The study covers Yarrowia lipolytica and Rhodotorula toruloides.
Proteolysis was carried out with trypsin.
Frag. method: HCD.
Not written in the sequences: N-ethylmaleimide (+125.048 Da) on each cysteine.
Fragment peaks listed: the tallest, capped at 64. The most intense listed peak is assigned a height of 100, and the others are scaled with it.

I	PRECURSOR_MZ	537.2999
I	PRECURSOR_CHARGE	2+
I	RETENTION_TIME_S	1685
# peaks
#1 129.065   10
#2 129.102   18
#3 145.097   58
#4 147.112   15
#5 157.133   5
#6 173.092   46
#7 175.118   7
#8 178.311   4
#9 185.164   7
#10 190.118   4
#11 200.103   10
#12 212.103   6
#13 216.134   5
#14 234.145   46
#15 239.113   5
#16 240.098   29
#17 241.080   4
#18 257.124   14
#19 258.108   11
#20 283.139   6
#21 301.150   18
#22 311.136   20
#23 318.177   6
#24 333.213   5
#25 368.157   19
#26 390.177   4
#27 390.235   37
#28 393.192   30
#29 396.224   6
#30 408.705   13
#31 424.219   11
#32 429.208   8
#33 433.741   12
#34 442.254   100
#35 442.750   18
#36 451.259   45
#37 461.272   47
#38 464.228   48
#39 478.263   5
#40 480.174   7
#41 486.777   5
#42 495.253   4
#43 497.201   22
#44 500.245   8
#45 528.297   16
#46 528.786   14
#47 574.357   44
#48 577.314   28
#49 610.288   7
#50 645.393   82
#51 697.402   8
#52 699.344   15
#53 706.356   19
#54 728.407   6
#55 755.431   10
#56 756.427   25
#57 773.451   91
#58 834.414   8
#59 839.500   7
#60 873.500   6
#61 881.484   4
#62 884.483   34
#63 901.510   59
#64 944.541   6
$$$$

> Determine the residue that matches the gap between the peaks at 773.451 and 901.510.
With a residue mass of 128.059, glutamine (Q) matches the gap of 128.059.

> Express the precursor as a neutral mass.
1072.585 Da [(m/z − 1.00728) × 2].

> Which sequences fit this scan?
- TAQQALAGVSK	99%

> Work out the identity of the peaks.
y1 = 147.112 | y2 = 234.145 | y3 = 333.213 | y4 = 390.235 | y5 = 461.272 | y6 = 574.357 | y7 = 645.393 | y8 = 773.451 | y9 = 901.510 | y9++ = 451.259 | y10++ = 486.777 | b2 = 173.092 | b3 = 301.150 | b4 = 429.208 | b5 = 500.245 | y1-H2O = 129.102 | y2-H2O = 216.134 | y8-NH3 = 756.427 | y9-NH3 = 884.483 | y9-H2O++ = 442.254 | y9-NH3++ = 442.750 | y10-NH3++ = 478.263 | b3-H2O = 283.139 | a2 = 145.097 | parent-H2O++ = 528.297 | parent-NH3++ = 528.786 | internal AG = 129.065 | internal AQ = 200.103 | internal QQ = 257.124

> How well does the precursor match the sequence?
The theoretical value, m/z 537.3011, yields a relative error of -2.3 ppm.